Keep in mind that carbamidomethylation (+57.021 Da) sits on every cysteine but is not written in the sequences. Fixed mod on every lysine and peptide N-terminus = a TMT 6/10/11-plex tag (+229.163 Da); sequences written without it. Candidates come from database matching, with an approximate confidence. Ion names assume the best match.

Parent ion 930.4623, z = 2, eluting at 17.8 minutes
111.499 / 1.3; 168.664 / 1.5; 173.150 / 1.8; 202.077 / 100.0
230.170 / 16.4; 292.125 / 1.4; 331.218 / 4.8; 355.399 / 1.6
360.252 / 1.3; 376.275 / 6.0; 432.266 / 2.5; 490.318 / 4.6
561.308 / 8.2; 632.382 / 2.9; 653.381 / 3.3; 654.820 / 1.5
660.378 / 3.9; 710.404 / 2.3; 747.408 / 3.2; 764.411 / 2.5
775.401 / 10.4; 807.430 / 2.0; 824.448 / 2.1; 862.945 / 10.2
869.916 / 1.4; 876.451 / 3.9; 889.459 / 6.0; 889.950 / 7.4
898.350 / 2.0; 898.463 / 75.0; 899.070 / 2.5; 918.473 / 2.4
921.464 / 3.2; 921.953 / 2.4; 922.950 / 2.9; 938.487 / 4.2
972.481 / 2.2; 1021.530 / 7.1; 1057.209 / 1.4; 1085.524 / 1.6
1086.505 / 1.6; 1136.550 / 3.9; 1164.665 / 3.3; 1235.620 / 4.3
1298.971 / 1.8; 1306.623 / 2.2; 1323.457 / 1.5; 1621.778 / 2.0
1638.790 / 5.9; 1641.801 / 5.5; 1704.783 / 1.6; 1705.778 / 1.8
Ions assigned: y1+ +K (376.28); y2+ +N (490.32); y3+ +Y (653.38); y4+ +G (710.40); y5+ +N (824.45); y6+ +N (938.49); y7+ +M(ox) (1085.52); b1+ +T (331.22); b2+ +T (432.27); b3+ +E (561.31); b4+ +V (660.38); b5+ +D (775.40); y7-CH4SO+ (1021.53); y8-CH4SO+ (1136.55); y9-CH4SO+ (1235.62); b7-CH4SO+ (972.48); a4+ (632.38); a5+ (747.41); precursor-CH4SO++ (898.46); precursor-H2O++ (921.46); precursor-NH3++ (921.95); whole tag (230.17)
Best match: TTEVDM(ox)NNGYNK
ID confidence: confident, 99%
PTMs: oxidation on M6 | Formula: C72[13C]8H128N18[15N]2O28S | Calculated mass: 1858.9137 Da | Error: -1.9 ppm | Intensity explained: 49% | Backbone bonds with an ion: 11 of 11 | Residues whose order the peaks leave open: none

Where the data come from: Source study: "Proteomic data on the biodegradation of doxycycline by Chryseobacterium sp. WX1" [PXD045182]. The sample derives from Chryseobacterium sp. P567. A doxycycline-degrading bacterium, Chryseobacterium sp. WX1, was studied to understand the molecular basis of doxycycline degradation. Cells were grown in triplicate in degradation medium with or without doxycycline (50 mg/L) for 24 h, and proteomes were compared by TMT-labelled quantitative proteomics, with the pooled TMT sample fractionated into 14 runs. Sample details: strain: WX1; material: cells; time: 24 h; medium: doxycycline degradation medium. The digesting enzyme was trypsin. Tandem mass spectra were obtained on Orbitrap Exploris 480 by means of HCD fragmentation.